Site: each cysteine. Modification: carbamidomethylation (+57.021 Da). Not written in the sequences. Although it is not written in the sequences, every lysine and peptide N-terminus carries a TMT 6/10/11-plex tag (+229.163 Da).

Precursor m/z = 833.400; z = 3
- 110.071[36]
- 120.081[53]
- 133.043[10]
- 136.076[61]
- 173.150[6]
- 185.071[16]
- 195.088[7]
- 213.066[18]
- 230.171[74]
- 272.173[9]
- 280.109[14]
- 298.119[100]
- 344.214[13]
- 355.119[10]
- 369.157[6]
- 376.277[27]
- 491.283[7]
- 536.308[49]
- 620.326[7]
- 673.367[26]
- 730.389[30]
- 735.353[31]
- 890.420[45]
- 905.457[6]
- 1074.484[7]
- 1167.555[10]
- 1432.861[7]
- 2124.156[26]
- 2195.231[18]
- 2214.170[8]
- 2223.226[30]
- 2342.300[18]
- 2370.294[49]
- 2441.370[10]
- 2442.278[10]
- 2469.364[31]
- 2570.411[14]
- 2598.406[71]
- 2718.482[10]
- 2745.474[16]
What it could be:
  VQYLEDTDPFACANFPEPR (confidence 60%)
  NGFCLNTRPGYECYCK as its M+1 isotope (confidence 10%)
Precursor neutral mass: 2497.178 Da
Explained peaks (best match):
- 110.071[36] "?"
- 120.081[53] "imm F"
- 133.043[10] "imm C(cam)"
- 136.076[61] "imm Y"
- 173.150[6] "?"
- 185.071[16] "?"
- 195.088[7] "?"
- 213.066[18] "?"
- 230.171[74] "whole tag"
- 272.173[9] "y2"
- 280.109[14] "?"
- 298.119[100] "?"
- 344.214[13] "?"
- 355.119[10] "?"
- 369.157[6] "?"
- 376.277[27] "?"
- 491.283[7] "?"
- 536.308[49] "?"
- 620.326[7] "?"
- 673.367[26] "?"
- 730.389[30] "?"
- 735.353[31] "?"
- 890.420[45] "?"
- 905.457[6] "?"
- 1074.484[7] "?"
- 1167.555[10] "?"
- 1432.861[7] "?"
- 2124.156[26] "?"
- 2195.231[18] "?"
- 2214.170[8] "?"
- 2223.226[30] "?"
- 2342.300[18] "?"
- 2370.294[49] "?"
- 2441.370[10] "?"
- 2442.278[10] "?"
- 2469.364[31] "?"
- 2570.411[14] "?"
- 2598.406[71] "?"
- 2718.482[10] "?"
- 2745.474[16] "?"

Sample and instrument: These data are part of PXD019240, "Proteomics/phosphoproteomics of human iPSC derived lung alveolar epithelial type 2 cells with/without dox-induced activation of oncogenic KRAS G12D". The specimen is from Homo sapiens. Recorded for this sample: strain: iPSC line with NKX2-1 GFP and SFTPC tdTomato reporters; material: iPSC-derived alveolar epithelial type 2 cells; genotype: doxycycline-inducible KRAS G12D in AAVS1; extract: whole proteome; tmt mix: doxycycline vs vehicle. Protease: trypsin. Analysis was carried out on Q Exactive HF-X. These are deconvoluted peaks, so an ion of higher charge, the precursor included, can appear at its 1+ m/z.